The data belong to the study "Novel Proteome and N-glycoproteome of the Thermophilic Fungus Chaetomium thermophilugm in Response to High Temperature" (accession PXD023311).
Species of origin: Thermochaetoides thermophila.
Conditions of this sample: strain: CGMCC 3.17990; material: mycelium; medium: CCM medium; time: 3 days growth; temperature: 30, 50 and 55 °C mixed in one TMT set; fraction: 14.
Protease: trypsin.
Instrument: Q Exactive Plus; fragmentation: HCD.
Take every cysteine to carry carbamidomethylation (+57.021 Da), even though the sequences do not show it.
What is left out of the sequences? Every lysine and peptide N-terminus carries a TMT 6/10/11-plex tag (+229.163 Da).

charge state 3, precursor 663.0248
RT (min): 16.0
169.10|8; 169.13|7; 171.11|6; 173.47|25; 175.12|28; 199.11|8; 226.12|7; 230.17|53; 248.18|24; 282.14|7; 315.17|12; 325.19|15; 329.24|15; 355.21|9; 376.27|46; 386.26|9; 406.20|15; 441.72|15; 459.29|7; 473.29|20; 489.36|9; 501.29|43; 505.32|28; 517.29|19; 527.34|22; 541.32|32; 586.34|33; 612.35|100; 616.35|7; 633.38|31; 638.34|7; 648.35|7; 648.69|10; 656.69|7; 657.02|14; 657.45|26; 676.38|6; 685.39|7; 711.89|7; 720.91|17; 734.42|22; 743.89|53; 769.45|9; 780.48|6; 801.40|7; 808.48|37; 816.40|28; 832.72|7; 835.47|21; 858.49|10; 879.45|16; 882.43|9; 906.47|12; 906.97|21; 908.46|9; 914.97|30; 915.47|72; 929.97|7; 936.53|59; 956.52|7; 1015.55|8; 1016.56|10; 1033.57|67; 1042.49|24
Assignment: GVDSKPEPTAWGER
How sure: 0.98
Mods: only the fixed ones; Protein: Actin-related protein 2/3 complex subunit (CTHT_0054040, G0SBL8); Position in protein: 170-183; Species: Chaetomium thermophilum; Observed mass: 1986.053 Da; Order not shown by the fragments: G1-V2, S4-K5, P6-E7, P8-T9, W11-E13
Matched peaks: {"175.12": "y1+", "816.40": "y7+", "1042.49": "y9+", "743.89": "y11++", "801.40": "y12++", "386.26": "b2+", "501.29": "b3+", "473.29": "b5++", "586.34": "b7++", "685.39": "b9++", "720.91": "b10++", "906.97": "b13++", "676.38": "b9-H2O++", "657.02": "precursor-H2O+++", "230.17": "cleaved tag"}